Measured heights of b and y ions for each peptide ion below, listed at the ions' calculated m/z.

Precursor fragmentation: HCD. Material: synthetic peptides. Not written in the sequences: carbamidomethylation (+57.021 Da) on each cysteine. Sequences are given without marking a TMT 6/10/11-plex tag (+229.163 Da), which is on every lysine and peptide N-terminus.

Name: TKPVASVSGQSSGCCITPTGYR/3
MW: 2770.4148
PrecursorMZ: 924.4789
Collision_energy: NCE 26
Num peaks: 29
175.119 16 y1
344.742 14 b2^2+
395.204 15 y3
442.802 14 b4^2+
478.321 32 b5^2+
521.837 44 b6^2+
571.371 81 b7^2+
593.304 100 y5
614.887 62 b8^2+
643.398 34 b9^2+
688.476 8 b2
694.352 60 y6
707.427 79 b10^2+
750.943 67 b11^2+
794.459 57 b12^2+
807.436 21 y7
822.970 29 b13^2+
967.467 24 y8
983.000 26 b15^2+
1039.542 45 b16^2+
1090.066 77 b17^2+
1127.497 17 y9
1184.519 40 y10
1217.627 8 b20^2+
1228.767 10 b8
1271.551 43 y11
1358.583 42 y12
1543.663 10 y14
1630.695 22 y15

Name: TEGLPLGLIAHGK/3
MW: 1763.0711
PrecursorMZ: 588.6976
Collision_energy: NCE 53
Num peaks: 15
285.682 22 y3^2+
321.200 1 y4^2+
331.218 21 b1
376.276 22 y1
433.297 93 y2
460.260 35 b2
517.282 100 b3
570.356 15 y3
630.366 96 b4
641.393 8 y4
727.419 6 b5
754.477 1 y5
840.503 8 b6
897.524 14 b7
1010.608 2 b8

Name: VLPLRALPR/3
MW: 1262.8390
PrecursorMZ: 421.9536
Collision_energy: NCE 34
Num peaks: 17
175.119 21 y1
272.172 17 y2
306.701 3 y5^2+
329.239 27 b1
363.243 1 y6^2+
385.256 11 y3
404.784 26 b5^2+
411.769 13 y7^2+
440.303 18 b6^2+
442.323 100 b2
456.293 47 y4
468.311 20 y8^2+
496.845 47 b7^2+
539.375 2 b3
545.371 10 b8^2+
652.460 10 b4
822.531 2 y7

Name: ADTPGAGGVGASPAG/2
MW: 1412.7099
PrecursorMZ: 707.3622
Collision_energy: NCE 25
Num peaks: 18
147.076 1 y2
244.129 100 y3
331.161 27 y4
416.234 5 b2
459.220 6 y6
517.282 7 b3
558.288 2 y7
671.356 2 b5
672.331 2 y9
742.393 9 b6
799.415 4 b7
800.390 1 y11
856.436 15 b8
897.442 2 y12
955.505 21 b9
1012.526 7 b10
1083.563 24 b11
1170.595 62 b12

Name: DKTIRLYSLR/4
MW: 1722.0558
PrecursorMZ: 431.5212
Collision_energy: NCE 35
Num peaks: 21
175.119 82 y1
269.653 3 y4^2+
288.203 12 y2
345.197 28 b1
351.731 28 b2^2+
358.234 45 b5^3+
375.235 66 y3
395.929 7 b6^3+
402.255 100 b3^2+
404.245 9 y6^2+
450.283 14 b7^3+
458.797 43 b4^2+
460.296 68 y9^3+
460.787 9 y7^2+
479.294 57 b8^3+
511.311 16 y8^2+
516.989 47 b9^3+
538.298 61 y4
651.382 32 y5
718.437 5 b8^2+
774.979 1 b9^2+

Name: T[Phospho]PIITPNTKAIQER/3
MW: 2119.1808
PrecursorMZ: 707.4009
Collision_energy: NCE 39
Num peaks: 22
175.119 73 y1
304.162 9 y2
411.184 87 b1
432.220 15 y3
487.303 9 y6^2+
537.827 8 y7^2+
545.304 13 y4
594.849 5 y8^2+
616.341 19 y5
621.321 10 b3
643.375 100 y9^2+
693.899 60 y10^2+
750.441 45 y11^2+
806.983 17 y12^2+
855.509 70 y13^2+
973.599 3 y6
1074.647 4 y7
1188.690 7 y8
1285.743 62 y9
1386.790 26 y10
1499.874 15 y11
1612.958 5 y12

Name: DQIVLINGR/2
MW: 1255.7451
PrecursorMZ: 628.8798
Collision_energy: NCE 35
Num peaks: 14
175.119 88 y1
232.140 12 y2
345.197 88 b1
346.183 12 y3
459.267 12 y4
473.256 50 b2
572.352 25 y5
586.340 75 b3
671.420 38 y6
685.408 100 b4
784.504 12 y7
798.492 75 b5
911.576 25 b6
912.562 62 y8